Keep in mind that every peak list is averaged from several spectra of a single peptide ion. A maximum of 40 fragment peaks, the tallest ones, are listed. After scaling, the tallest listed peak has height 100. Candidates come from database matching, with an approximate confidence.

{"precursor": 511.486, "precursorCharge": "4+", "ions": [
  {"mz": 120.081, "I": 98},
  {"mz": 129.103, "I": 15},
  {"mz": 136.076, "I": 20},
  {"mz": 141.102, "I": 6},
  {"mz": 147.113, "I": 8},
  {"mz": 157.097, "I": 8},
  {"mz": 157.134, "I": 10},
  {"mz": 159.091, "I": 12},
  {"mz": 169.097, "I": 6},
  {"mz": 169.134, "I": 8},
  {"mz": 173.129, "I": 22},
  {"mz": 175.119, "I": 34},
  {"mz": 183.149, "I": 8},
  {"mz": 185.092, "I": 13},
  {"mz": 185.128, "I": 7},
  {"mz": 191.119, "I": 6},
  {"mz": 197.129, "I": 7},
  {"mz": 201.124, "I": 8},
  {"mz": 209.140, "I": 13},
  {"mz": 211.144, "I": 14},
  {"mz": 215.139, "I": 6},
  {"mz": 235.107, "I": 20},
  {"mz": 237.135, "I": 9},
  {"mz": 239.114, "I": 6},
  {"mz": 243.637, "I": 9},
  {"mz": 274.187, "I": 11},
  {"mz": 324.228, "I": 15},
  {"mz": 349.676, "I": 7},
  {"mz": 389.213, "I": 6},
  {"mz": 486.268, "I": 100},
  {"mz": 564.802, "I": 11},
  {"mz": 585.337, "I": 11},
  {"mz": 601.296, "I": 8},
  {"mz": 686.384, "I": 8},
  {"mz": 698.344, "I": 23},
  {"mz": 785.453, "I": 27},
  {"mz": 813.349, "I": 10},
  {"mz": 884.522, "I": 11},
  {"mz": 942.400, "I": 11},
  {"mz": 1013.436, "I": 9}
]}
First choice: TVTHMQDEAANFPDPVDR
Chance of being right: 99%
Modifications: none | Molecular formula: C86H131N25O31S | Calculated monoisotopic mass: 2041.9164 Da | Bonds covered: 8 of 17 | Protein match: RNA polymerase-binding transcription factor DksA (dksA, P0ABS1) | Species: Escherichia coli | Order not fixed by the main ion series: T1-V2, T3-D7, A10-P13, V16-D17
Marked peaks: y4 at 486.268, F immonium at 120.081, y1 at 175.119, a2 at 173.129, b8 at 942.400, b7 at 813.349, y4(2+) at 243.637, b9 at 1013.436, b2 at 201.124, y5 at 601.296, internal-PV-CO at 169.134, internal-PV at 197.129, y3 at 389.213, internal-TH at 239.114

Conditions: The sample was prepared from Escherichia coli. Fragment ions were generated by HCD.